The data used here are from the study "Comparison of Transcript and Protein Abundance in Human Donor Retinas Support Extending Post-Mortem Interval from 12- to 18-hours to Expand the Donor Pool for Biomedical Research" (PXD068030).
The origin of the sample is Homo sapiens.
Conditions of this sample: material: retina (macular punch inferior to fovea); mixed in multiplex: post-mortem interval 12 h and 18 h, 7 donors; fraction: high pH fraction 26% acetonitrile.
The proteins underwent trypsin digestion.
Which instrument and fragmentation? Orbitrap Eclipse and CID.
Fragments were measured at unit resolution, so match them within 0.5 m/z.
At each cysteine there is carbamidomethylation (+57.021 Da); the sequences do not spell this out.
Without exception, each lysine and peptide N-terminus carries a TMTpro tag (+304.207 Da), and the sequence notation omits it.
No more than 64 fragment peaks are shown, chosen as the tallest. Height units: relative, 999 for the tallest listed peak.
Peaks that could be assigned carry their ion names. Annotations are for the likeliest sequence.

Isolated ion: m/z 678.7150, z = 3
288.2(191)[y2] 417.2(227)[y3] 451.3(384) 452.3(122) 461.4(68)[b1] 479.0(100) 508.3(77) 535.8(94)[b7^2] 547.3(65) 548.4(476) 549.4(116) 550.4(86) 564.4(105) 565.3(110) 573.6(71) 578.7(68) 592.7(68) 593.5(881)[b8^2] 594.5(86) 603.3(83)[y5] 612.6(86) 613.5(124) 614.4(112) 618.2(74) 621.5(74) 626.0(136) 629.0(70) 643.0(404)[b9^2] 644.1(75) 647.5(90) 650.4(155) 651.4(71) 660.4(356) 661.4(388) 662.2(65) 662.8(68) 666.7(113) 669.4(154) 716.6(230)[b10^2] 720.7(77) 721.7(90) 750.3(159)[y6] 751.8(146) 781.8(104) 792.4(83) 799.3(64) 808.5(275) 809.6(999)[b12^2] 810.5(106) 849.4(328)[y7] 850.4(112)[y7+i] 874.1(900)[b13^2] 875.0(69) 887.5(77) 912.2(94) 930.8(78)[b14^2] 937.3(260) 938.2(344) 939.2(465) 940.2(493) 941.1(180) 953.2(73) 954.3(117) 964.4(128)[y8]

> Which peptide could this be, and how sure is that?
* RPVNVSLDVFADEIR: 99%

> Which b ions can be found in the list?
b1, b7, b8, b9, b10, b12, b13 and b14.